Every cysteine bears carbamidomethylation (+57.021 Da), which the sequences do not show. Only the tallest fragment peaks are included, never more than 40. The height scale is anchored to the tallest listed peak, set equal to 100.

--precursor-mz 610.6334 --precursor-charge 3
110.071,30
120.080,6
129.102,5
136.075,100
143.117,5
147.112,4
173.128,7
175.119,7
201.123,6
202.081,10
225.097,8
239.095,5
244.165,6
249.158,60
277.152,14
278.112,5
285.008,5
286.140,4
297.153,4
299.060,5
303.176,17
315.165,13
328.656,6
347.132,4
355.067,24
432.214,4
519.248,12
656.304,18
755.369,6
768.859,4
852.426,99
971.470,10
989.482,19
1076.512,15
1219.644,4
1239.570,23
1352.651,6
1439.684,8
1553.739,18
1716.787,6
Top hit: LYNSLYSHPVHSEQR
Confidence in the match: 99%
PTMs: none; Molecular formula: C81H120N24O25; Error: -4.0 ppm; Order taken from the database: none
Peaks accounted for: 110.071: imm(H); 136.075: imm(Y); 173.128: int. SL-CO; 175.119: y1; 201.123: int. SL; 202.081: int. NS; 225.097: int. SH; 249.158: a2; 277.152: b2; 278.112: int. YN; 297.153: int. NSL-H2O; 303.176: y2; 315.165: int. NSL; 328.656: y5++; 432.214: y3; 519.248: y4; 656.304: y5; 755.369: y6; 768.859: y13-NH3++; 852.426: y7; 971.470: y8-H2O; 989.482: y8; 1076.512: y9; 1239.570: y10; 1352.651: y11; 1439.684: y12; 1553.739: y13; 1716.787: y14

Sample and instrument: Cleavage enzyme: trypsin. Spectrometer: Q Exactive. The peak lists were processed by MaxQuant, which moves fragments of known charge to their 1+ m/z.